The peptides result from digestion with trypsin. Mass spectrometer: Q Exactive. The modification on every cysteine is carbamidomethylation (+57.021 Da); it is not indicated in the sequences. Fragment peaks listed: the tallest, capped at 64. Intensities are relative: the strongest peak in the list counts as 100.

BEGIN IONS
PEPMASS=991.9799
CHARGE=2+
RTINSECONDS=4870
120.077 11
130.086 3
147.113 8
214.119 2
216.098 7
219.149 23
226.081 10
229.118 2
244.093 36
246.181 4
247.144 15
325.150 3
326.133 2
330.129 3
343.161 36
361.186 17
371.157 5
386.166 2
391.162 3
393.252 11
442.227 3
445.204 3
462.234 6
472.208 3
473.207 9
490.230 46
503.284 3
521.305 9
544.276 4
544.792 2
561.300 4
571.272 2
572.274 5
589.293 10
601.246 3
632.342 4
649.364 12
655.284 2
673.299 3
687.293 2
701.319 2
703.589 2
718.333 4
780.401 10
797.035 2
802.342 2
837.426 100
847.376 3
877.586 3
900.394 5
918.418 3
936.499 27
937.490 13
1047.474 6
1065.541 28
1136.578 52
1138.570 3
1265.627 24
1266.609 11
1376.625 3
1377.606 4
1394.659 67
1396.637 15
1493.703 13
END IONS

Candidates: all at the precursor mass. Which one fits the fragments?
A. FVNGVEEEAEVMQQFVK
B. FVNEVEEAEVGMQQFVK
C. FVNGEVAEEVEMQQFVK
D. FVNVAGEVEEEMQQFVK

FVNEVEEAEVGMQQFVK (B).

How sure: almost certain
Peaks accounted for:
147.113: y1
246.181: y2
393.252: y3
521.305: y4
649.364: y5
780.401: y6
837.426: y7
936.499: y8
1065.541: y9
1136.578: y10
1265.627: y11
1394.659: y12
1493.703: y13
247.144: b2
361.186: b3
490.230: b4
589.293: b5
718.333: b6
847.376: b7
918.418: b8
1047.474: b9
130.086: y1-NH3
632.342: y5-NH3
1376.625: y12-H2O
473.207: b4-NH3
572.274: b5-NH3
701.319: b6-NH3
900.394: b8-H2O
219.149: a2
462.234: a4
561.300: a5
214.119: internal VN
216.098: internal NE-CO
226.081: internal NE-H2O
229.118: internal EV
244.093: internal NE
325.150: internal VNE-H2O
330.129: internal EEA
343.161: internal VNE
442.227: internal VNEV